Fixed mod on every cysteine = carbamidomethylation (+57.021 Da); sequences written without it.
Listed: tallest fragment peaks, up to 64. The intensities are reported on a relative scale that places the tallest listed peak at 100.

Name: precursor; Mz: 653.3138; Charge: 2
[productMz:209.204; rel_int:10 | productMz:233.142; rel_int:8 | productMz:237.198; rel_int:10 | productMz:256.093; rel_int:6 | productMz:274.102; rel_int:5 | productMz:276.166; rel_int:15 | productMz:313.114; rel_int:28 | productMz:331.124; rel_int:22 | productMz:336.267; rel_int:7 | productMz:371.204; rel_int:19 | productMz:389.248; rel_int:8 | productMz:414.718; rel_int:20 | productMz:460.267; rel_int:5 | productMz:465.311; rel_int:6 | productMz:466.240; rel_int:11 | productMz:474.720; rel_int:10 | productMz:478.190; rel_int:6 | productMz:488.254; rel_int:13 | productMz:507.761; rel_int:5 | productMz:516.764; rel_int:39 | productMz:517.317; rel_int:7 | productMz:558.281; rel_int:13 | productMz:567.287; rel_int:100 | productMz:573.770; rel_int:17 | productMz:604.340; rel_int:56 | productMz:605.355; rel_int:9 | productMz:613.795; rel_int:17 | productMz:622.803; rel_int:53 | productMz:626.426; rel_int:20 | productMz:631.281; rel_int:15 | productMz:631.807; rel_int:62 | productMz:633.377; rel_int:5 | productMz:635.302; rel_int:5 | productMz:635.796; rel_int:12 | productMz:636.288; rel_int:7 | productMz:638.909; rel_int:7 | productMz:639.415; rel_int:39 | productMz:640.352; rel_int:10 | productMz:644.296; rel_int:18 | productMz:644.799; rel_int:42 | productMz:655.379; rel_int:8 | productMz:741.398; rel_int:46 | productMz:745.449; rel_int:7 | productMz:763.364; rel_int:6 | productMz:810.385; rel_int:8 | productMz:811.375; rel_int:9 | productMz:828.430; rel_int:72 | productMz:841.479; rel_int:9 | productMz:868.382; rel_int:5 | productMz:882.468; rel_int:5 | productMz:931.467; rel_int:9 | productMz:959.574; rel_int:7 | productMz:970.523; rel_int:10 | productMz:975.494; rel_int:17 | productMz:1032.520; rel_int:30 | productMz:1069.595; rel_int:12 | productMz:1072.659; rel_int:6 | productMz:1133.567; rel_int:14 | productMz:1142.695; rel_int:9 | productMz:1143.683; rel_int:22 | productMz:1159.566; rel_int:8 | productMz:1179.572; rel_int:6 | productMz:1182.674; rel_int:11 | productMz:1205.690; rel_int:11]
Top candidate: (carb)-ETGFSHSQITR
Chance of being right: 0.99
Alternatives: -
Mods: carbamylation on the N-terminus
Elemental formula: C54H84N18O20
From protein: Calcineurin B homologous protein 1 (CHP1, Q99653)
Neutral mass: 1304.613 Da
Residues whose order the peaks leave open: S7-Q8, T10-R11
Annotated peaks: 256.093: b2-18; 274.102: b2; 276.166: y2; 313.114: b3-18; 331.124: b3; 371.204: y6(2+); 389.248: y3; 414.718: y7(2+); 466.240: int(HSQI); 478.190: b4; 488.254: y8(2+); 507.761: y9-18(2+); 516.764: y9(2+); 558.281: y10-18(2+); 567.287: y10(2+); 604.340: y5; 644.799: precursor-17(2+); 741.398: y6; 828.430: y7; 975.494: y8; 1032.520: y9; 1133.567: y10

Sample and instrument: Sampled organism(s): Homo sapiens. Experimental condition: strain: BT-474; material: cultured breast cancer cells; extract: full proteome, hydrophilic strong anion exchange fractionation; fraction: 5. Cleavage enzyme: trypsin. The fragmentation method was HCD.